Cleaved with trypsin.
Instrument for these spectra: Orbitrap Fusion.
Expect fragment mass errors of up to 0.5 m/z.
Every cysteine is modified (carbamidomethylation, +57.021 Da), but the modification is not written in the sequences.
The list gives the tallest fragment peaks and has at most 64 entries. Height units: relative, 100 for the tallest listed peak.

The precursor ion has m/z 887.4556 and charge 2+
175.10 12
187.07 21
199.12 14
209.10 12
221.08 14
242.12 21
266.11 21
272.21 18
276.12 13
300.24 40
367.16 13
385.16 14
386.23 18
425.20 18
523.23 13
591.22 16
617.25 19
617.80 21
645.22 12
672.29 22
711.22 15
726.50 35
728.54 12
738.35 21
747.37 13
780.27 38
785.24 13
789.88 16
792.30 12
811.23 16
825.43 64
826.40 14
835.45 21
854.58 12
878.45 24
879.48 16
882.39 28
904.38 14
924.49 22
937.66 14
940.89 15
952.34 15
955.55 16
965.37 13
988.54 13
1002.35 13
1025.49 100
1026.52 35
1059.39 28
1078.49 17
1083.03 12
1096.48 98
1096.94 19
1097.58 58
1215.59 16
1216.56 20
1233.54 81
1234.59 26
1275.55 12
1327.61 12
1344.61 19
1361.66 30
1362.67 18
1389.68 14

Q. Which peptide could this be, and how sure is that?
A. EGIIQHATVNNFAFGR
Reliability: 0.99

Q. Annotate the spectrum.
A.
1025.49  y9
1096.48  y10
1233.54  y11
825.43  y7
300.24  b3
1026.52  y9 isotope
1361.66  y12
1234.59  y11 isotope
878.45  precursor-H2O^2
924.49  y8
187.07  b2
1216.56  y11-NH3
617.25  y11^2
1344.61  y12-NH3
272.21  a3
1362.67  y12 isotope
1078.49  y10-H2O
1215.59  y11-H2O
711.22  y6
385.16  a4
826.40  y7 isotope
523.23  b5-H2O
175.10  y1